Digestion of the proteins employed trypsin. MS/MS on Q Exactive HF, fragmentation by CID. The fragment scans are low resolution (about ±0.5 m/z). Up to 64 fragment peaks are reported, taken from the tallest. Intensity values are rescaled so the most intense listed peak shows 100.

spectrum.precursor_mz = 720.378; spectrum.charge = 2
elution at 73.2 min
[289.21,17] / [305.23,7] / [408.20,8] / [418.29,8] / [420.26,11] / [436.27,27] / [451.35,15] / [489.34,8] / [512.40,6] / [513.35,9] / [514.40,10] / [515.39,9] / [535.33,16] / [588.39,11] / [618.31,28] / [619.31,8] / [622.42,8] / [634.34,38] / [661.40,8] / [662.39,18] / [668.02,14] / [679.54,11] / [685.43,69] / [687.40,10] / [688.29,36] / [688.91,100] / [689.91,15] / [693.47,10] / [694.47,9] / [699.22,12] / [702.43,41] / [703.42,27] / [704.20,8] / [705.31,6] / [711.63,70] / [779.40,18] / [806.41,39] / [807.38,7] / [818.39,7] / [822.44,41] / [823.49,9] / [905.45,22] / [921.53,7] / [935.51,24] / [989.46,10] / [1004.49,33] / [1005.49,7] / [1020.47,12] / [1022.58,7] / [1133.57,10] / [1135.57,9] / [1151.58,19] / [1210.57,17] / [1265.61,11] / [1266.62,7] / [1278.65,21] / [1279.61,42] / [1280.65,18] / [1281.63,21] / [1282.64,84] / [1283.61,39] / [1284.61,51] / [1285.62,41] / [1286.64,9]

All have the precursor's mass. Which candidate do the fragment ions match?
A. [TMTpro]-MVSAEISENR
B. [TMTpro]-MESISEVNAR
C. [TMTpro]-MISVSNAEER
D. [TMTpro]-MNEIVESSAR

Choice A ([TMTpro]-MVSAEISENR).

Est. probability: 99%
Identified fragments: [(289.21, "y2"), (418.29, "y3"), (618.31, "y5"), (818.39, "y7"), (905.45, "y8"), (1004.49, "y9"), (436.27, "b1"), (535.33, "b2"), (622.42, "b3"), (693.47, "b4"), (822.44, "b5"), (935.51, "b6"), (1022.58, "b7"), (1151.58, "b8"), (1265.61, "b9"), (1133.57, "b8-H2O"), (408.20, "a1"), (711.63, "p-H2O++"), (619.31, "y5 M+1"), (823.49, "b5 M+1"), (1005.49, "y9 M+1"), (1266.62, "b9 M+1")]